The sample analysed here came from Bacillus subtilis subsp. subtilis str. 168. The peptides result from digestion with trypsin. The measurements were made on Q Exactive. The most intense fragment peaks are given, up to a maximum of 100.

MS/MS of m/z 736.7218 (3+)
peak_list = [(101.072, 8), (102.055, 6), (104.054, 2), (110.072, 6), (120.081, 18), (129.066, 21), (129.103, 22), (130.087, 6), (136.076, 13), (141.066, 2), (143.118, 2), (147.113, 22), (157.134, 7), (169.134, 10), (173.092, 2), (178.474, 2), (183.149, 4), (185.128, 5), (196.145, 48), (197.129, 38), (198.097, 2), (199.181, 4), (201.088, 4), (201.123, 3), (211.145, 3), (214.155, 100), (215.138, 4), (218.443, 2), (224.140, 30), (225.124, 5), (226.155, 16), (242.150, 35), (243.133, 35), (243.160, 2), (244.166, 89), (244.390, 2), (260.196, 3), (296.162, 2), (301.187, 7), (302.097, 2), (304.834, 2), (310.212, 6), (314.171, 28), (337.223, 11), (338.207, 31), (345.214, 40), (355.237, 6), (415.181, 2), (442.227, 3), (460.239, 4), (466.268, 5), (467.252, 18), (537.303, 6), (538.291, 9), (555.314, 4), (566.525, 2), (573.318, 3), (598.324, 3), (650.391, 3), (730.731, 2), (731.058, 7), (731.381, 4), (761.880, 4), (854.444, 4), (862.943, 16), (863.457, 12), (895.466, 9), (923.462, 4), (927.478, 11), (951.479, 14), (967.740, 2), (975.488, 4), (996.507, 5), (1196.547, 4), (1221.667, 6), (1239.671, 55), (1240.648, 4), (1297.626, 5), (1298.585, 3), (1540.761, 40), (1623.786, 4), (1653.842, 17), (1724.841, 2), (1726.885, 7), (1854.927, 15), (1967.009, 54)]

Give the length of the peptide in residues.
20 residues.

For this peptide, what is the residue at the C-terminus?
Lysine, K.

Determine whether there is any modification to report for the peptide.
Nope.

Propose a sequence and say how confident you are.
QILEAIGEDPNREGLLDTPK
Probability correct: 0.99

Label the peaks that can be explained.
101.07 = a1; 102.06 = Imm-E; 129.10 = y1-H2O; 130.09 = y1-NH3; 147.11 = y1; 157.13 = internal AI-CO; 173.09 = internal EA-CO; 185.13 = internal AI; 201.09 = internal EA; 214.16 = a2; 215.14 = internal LE-CO; 224.14 = b2-H2O; 225.12 = b2-NH3; 226.16 = y2-H2O; 242.15 = b2; 243.13 = internal LE; 244.17 = y2; 296.16 = internal LEA-H2O; 302.10 = internal GED; 314.17 = internal LEA; 337.22 = b3-H2O; 338.21 = b3-NH3; 345.21 = y3; 355.24 = b3; 415.18 = internal IGED; 442.23 = y4-H2O; 460.24 = y4; 466.27 = b4-H2O; 467.25 = b4-NH3; 537.30 = b5-H2O; 538.29 = b5-NH3; 555.31 = b5; 650.39 = b6-H2O; 761.88 = b14++; 862.94 = y16++; 951.48 = b9-H2O; 975.49 = y18-NH3++; 1221.67 = y11-H2O; 1239.67 = y11; 1540.76 = y14; 1653.84 = y15; 1967.01 = y18

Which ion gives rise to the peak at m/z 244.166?
m/z 244.166 represents y2, namely the last 2 residues (PK), charge 1+.